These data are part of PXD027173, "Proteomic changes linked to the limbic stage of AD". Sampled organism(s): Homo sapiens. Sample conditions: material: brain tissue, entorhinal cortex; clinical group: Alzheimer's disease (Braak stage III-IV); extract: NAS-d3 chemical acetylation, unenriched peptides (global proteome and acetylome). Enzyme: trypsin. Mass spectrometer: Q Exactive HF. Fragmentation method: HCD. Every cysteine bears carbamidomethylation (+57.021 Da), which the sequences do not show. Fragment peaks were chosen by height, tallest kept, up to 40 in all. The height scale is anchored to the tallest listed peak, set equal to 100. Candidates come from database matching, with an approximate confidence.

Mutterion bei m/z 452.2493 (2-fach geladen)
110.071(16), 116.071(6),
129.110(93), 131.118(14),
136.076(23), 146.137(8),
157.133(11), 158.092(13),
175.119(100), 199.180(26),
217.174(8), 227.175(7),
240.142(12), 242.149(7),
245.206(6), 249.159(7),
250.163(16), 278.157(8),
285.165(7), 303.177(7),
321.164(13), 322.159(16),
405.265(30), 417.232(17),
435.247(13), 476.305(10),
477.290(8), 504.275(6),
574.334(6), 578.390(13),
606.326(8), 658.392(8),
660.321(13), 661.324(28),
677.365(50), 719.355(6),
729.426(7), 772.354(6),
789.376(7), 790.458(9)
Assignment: GTLQLESR 0.60
Measured neutral mass: 902.484 Da
Assigned peaks:
| m/z | ion |
|---|---|
| 175.119 | y1 |
| 158.092 | y1-NH3 |
| 504.275 | y4 |